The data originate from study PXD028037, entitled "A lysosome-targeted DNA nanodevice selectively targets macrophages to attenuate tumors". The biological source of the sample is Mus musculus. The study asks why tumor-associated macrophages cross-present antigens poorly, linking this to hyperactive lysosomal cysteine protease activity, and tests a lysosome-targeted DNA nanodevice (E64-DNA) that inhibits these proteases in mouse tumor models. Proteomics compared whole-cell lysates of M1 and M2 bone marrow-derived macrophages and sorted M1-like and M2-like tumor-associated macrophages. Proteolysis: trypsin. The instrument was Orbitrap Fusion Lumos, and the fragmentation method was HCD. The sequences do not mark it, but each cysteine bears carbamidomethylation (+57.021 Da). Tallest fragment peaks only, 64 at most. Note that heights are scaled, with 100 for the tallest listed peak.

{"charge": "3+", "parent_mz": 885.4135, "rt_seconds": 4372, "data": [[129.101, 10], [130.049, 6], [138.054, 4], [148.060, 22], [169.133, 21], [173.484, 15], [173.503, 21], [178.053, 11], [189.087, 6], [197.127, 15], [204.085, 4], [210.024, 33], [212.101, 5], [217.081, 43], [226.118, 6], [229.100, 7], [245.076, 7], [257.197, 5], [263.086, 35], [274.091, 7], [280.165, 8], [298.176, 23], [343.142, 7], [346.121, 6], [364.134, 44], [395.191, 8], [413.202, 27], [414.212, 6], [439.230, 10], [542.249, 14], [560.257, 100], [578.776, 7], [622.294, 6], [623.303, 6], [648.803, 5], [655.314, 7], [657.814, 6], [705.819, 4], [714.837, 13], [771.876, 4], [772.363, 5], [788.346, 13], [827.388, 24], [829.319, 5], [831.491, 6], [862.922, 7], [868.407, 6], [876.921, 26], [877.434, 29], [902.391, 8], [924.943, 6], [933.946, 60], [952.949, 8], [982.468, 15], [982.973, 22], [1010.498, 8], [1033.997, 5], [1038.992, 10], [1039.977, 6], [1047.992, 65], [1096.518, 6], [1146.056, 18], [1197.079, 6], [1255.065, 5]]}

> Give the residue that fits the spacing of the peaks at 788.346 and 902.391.
Delta = 114.045; match: asparagine (N) (residue mass 114.043).

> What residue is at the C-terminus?
Glutamate, E.

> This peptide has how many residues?
Its length is 26 residues.

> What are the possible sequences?
KKPSEGEEEAASAGGPQVNPMPVTDE
Confidence: 99%

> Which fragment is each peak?
  148.060 y(1)
  263.086 y(2)
  364.134 y(3)
  560.257 y(5)
  788.346 y(7)
  902.391 y(8)
  257.197 b(2)
  129.101 b(2) 2+
  578.776 b(11) 2+
  622.294 b(12) 2+
  657.814 b(13) 2+
  714.837 b(15) 2+
  827.388 b(17) 2+
  876.921 b(18) 2+
  933.946 b(19) 2+
  982.468 b(20) 2+
  1047.992 b(21) 2+
  1096.518 b(22) 2+
  1146.056 b(23) 2+
  130.049 y(1)-H2O
  245.076 y(2)-H2O
  346.121 y(3)-H2O
  542.249 y(5)-H2O
  1255.065 y(25)-NH3 2+
  868.407 b(8)-NH3
  648.803 b(13)-H2O 2+
  705.819 b(15)-H2O 2+
  924.943 b(19)-H2O 2+
  1038.992 b(21)-H2O 2+
  169.133 internal-PV-CO
  189.087 internal-SE-CO
  197.127 internal-PV
  212.101 internal-NP
  217.081 internal-SE
  226.118 internal-PQ
  229.100 internal-PM
  280.165 internal-PVT-H2O
  298.176 internal-PVT
  343.142 internal-NPM
  413.202 internal-PVTD
  439.230 internal-PQVN
  982.973 b(20) 2+ isotope

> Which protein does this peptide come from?
Cytochrome b-245 light chain (Cyba, Q61462), residues 165 to 190.

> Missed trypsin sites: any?
Yes: after K1 (1 in all).

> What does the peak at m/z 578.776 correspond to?
m/z 578.776 is labelled b(11) 2+, which refers to the first 11 residues (KKPSEGEEEAA), charge 2+.